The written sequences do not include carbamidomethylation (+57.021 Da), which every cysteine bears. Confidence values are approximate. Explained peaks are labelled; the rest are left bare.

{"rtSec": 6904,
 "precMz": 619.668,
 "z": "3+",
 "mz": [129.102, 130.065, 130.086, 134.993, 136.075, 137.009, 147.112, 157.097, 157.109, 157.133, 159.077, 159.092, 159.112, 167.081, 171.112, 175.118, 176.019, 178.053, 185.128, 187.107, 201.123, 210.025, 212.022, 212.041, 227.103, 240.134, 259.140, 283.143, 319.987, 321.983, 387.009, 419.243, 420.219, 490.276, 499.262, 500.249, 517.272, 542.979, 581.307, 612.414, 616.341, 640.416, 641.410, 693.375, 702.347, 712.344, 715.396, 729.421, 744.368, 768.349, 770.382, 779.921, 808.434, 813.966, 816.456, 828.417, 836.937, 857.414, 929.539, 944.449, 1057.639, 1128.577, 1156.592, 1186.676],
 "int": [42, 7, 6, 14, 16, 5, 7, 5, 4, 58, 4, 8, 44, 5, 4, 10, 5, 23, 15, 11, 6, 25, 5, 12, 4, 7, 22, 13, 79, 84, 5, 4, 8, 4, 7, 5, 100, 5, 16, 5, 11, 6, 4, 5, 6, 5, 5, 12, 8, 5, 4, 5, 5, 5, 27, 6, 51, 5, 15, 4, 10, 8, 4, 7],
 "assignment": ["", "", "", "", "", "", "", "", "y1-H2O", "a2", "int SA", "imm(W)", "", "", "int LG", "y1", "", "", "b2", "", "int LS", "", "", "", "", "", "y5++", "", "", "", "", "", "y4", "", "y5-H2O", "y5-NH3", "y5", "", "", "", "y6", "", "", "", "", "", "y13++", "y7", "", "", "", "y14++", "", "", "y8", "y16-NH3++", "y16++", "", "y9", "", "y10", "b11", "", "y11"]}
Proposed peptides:
1. ALGGEGWEKLSLVPSSAR (confidence 0.99)
Chemical formula: C82H133N23O26
Theoretical neutral mass: 1855.9792 Da
Share of listed intensity explained: 44%
Bonds covered: 12 of 17
Neutral mass: 1855.982 Da
Stretches of unproven order: A1-L2, G6-W7, S15-A17

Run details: Species listed for the study: Homo sapiens and Mus musculus. Peptides were generated by digestion with trypsin. Source instrument: Q Exactive.